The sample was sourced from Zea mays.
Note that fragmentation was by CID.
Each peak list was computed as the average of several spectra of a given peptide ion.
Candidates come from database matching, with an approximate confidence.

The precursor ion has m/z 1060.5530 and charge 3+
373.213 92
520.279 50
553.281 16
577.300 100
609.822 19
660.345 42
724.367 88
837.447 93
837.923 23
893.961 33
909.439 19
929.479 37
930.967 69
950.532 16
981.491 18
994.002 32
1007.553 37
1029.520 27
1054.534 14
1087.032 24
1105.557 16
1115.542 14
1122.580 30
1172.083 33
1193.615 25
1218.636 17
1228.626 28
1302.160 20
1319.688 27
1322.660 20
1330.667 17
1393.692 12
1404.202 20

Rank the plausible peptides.
1. M(ox)GAPPKPDVPVITPQELAEADGILFGFPTR, 99%

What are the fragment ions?
y(5) at 577.300, y(7) at 837.447, y(3) at 373.213, y(6) at 724.367, y(17)^2 at 930.967, y(4) at 520.279, b(13)^2 at 660.345, b(18)^2 at 929.479, y(9) at 1007.553, b(17)^2 at 893.961, b(23)^2 at 1172.083, b(19)^2 at 994.002, y(10) at 1122.580, b(24)^2 at 1228.626, b(20)^2 at 1029.520, b(13) at 1319.688, y(11) at 1193.615, b(21)^2 at 1087.032, b(25)^2 at 1302.160, y(12) at 1322.660, b(27)^2 at 1404.202, b(12)^2 at 609.822, b(9) at 909.439, y(18)^2 at 981.491, b(26)^2 at 1330.667, b(12) at 1218.636, b(11) at 1105.557, b(11)^2 at 553.281, y(8) at 950.532, precursor-H2O^3 at 1054.534, b(22)^2 at 1115.542, y(13) at 1393.692

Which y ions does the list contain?
y3, y4, y5, y6, y7, y8, y9, y10, y11, y12, y13, y17 and y18.